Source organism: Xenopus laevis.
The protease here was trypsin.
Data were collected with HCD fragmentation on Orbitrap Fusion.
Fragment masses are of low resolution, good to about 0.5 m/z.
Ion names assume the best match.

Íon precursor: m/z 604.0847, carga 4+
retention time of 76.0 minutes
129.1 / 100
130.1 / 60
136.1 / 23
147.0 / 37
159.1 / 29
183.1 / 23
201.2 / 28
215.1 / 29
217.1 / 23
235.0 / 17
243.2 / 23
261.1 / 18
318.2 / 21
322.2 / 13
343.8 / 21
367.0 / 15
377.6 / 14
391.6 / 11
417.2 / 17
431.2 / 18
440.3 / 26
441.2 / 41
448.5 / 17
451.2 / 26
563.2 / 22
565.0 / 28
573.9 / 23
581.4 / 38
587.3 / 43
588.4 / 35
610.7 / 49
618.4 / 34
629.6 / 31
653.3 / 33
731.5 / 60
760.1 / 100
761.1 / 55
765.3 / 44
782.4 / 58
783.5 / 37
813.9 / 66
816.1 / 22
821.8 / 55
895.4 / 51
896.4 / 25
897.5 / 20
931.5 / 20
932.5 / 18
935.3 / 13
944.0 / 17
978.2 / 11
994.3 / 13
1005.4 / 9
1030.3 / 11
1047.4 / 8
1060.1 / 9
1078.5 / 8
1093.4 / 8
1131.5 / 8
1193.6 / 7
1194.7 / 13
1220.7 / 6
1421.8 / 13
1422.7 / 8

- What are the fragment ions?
  147.0	y1 +K
618.4	y5
731.5	y6 +L
931.5	y8 +SI
1078.5	y9 +F
1193.6	y10 +D
1421.8	y12 +PM
760.1	y13^2 +P
243.2	b2 +IE
782.4	b8
391.6	b8^2
895.4	b9 +L
448.5	b9^2
1220.7	b12 +PPM
610.7	b12^2
129.1	y1-H2O
215.1	a2
653.3	y18^3 or a7
783.5	b8 iso1
896.4	b9 iso1
1422.7	y12 iso1

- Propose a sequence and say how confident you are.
    IEGRPGATLPPMDFSILETKLK [99%]

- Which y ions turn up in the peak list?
  y1, y5, y6, y8, y9, y10, y12 and y13.

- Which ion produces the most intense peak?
  m/z 760.1 = y13^2; the last 13 residues (PPMDFSILETKLK), charge 2+.

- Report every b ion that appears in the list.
  b2, b8, b9 and b12.